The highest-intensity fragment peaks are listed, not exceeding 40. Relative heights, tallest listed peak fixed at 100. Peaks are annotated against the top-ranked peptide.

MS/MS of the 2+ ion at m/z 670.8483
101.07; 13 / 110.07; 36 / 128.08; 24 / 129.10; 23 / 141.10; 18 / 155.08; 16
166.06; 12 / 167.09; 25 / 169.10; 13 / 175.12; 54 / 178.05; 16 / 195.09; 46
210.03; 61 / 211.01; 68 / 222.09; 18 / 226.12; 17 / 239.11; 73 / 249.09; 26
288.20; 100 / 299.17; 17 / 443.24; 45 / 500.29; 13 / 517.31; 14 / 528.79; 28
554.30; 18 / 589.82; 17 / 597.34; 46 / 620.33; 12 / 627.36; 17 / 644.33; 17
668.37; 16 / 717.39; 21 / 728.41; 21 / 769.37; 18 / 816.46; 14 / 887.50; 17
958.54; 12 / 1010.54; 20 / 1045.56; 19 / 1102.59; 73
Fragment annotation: 175.12 y1+ +R; 517.31 y5+; 717.39 y7+ +AE; 816.46 y8+ +V; 887.50 y9+ +A; 958.54 y10+ +A; 1045.56 y11+ +S; 1102.59 y12+ +G; 620.33 y13++ +H; 239.11 b2+ +TH; 500.29 y5-NH3+; 110.07 imm. H
Call: THGSAAVAESVVGR
Probability correct: 0.99
Modified residues: none
Monoisotopic mass: 1339.6844 Da
Neutral mass: 1339.682 Da
Residues whose order the peaks leave open: A8-E9, S10-G13

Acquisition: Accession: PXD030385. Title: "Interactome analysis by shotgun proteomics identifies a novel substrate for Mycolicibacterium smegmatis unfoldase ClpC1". Organism: Mycolicibacterium smegmatis MC2 155. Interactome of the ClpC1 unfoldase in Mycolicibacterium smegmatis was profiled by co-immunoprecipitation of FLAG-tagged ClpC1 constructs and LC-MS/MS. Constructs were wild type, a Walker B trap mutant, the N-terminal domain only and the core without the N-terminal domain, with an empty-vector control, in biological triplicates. The sample: strain: MC2155; treatment: anti-FLAG co-immunoprecipitation. The digest was prepared with trypsin. Tandem mass spectra were obtained on Q Exactive.